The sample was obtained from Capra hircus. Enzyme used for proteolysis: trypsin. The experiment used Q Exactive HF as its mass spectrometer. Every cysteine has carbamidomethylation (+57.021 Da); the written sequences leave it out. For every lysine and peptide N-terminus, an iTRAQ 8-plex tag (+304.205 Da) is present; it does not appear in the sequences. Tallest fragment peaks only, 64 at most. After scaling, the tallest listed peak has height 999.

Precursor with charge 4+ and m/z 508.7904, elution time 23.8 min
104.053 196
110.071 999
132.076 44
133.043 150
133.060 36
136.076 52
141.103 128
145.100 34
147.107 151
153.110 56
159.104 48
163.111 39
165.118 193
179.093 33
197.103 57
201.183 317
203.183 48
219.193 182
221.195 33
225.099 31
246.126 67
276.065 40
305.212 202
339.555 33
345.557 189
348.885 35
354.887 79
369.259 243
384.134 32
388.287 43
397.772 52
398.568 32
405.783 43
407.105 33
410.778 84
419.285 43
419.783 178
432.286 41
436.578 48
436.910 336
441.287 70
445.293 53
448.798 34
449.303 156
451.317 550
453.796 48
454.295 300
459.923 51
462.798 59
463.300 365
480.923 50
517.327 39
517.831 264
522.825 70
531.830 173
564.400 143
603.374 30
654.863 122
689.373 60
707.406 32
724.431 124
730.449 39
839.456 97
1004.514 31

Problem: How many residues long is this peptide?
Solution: 9 residues in total.

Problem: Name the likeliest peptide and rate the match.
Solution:
* KTSHMDCIK, probability 99%

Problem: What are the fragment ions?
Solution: 104.053 is immonium M, 110.071 is immonium H, 133.043 is immonium C(cam), 197.103 is internal SH-CO, 225.099 is internal SH, 276.065 is internal DC, 305.212 is intact tag, 354.887 is b(4)^3+, 369.259 is b(1)^2+, 384.134 is internal HMD, 398.568 is b(5)^3+, 407.105 is internal MDC, 410.778 is b(2)-H2O^2+, 419.783 is b(2)^2+, 436.910 is b(6)^3+, 451.317 is y(1), 454.295 is b(3)-H2O^2+, 463.300 is b(3)^2+, 522.825 is b(4)-H2O^2+, 531.830 is b(4)^2+, 564.400 is y(2), 654.863 is b(6)^2+, 707.406 is y(3)-NH3, 724.431 is y(3), 839.456 is y(4)

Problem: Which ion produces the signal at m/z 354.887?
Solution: At m/z 354.887: b(4)^3+, corresponding to the first 4 residues (KTSH), charge 3+.